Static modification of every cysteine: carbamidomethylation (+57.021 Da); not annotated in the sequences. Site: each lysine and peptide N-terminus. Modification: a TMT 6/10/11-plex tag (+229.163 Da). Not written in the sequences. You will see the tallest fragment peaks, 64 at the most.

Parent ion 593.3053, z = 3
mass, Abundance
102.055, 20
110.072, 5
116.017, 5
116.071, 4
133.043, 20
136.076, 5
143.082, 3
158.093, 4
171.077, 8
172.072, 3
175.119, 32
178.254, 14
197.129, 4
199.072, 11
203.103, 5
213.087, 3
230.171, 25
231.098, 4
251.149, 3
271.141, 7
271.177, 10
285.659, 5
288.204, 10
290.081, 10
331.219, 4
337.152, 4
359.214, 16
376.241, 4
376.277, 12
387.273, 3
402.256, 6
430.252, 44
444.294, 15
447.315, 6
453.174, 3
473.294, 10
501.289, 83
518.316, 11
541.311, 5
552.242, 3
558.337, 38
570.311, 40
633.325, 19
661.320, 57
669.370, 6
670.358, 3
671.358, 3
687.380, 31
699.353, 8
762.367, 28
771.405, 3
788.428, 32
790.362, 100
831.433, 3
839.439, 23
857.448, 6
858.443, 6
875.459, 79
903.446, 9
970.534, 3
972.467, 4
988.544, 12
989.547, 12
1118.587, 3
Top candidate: EAACELSTENGVIR (confident)
Calculated monoisotopic mass: 1776.8879 Da; Precursor error: +3.5 ppm; Share of listed intensity explained: 80%; Protein match: Arginine biosynthesis bifunctional protein ArgJ (argJ, B8FWU8); Order not fixed by the main ion series: none
Fragment annotation: 102.055: imm. E, 133.043: imm. C(cam), 143.082: int. AA, 158.093: y1-NH3, 172.072: int. NG, 175.119: y1, 203.103: int. TE-CO, 213.087: int. TE-H2O, 230.171: whole tag, 231.098: int. TE, 271.141: int. NGV, 271.177: y2-NH3, 288.204: y2, 290.081: int. CE, 331.219: a1, 359.214: b1, 387.273: y3, 402.256: a2, 430.252: b2, 444.294: y4, 473.294: a3, 501.289: b3, 541.311: y5-NH3, 558.337: y5, 633.325: a4, 661.320: b4, 669.370: y6-H2O, 670.358: y6-NH3, 687.380: y6, 762.367: a5, 771.405: y7-NH3, 788.428: y7, 790.362: b5, 857.448: y8-H2O, 875.459: y8, 903.446: b6, 970.534: y9-H2O, 972.467: b7-H2O, 988.544: y9, 989.547: y9 iso1

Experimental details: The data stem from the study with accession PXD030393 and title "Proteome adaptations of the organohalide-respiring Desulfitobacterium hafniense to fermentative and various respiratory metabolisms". The sample derives from Desulfitobacterium hafniense DCB-2. The sample: strain: DCB-2; material: cells; extract: OFF-Gel peptide fraction; fraction: 01. Enzyme used for proteolysis: trypsin. Acquisition details: instrument Orbitrap Fusion Lumos, fragmentation HCD.